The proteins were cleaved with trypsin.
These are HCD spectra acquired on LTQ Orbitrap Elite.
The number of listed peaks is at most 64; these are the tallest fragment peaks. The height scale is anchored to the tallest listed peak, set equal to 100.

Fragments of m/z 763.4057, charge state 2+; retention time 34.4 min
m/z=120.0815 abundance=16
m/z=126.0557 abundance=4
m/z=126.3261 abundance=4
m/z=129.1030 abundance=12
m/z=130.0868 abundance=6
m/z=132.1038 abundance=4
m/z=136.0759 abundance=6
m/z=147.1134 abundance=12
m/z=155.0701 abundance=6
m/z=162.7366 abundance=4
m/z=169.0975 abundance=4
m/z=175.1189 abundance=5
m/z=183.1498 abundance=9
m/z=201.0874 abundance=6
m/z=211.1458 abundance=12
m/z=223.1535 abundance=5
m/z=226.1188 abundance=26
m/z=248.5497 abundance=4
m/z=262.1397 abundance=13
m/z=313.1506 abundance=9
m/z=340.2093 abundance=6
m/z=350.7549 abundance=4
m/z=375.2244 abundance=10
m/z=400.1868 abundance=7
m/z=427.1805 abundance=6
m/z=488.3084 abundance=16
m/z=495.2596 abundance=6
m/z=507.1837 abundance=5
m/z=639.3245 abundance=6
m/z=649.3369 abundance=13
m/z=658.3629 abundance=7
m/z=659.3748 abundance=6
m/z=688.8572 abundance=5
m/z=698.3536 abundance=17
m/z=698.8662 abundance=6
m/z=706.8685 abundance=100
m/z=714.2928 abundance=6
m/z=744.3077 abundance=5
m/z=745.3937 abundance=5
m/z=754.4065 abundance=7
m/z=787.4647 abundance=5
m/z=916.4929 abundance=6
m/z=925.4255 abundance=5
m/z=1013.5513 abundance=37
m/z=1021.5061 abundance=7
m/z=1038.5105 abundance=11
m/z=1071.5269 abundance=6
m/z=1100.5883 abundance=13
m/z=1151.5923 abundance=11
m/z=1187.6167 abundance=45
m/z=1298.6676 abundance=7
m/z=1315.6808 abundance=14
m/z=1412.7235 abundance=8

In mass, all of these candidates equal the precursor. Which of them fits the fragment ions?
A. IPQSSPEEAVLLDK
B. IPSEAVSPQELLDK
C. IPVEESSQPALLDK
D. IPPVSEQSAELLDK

Option A, IPQSSPEEAVLLDK. For the b and y ions, the match counts are 15 for A, 10 for B, 10 for C and 10 for D.

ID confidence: high
Annotated peaks: 147.1134: y1; 262.1397: y2; 375.2244: y3; 488.3084: y4; 787.4647: y7; 916.4929: y8; 1013.5513: y9; 1100.5883: y10; 1187.6167: y11; 1315.6808: y12; 1412.7235: y13; 706.8685: y13++; 211.1458: b2; 1038.5105: b10; 1151.5923: b11; 129.1030: y1-H2O; 130.0868: y1-NH3; 1298.6676: y12-NH3; 649.3369: y12-H2O++; 698.3536: y13-NH3++; 495.2596: b5-H2O; 183.1498: a2; 754.4065: p-H2O++; 201.0874: internal EA; 226.1188: internal PQ; 313.1506: internal PQS; 427.1805: internal PEEA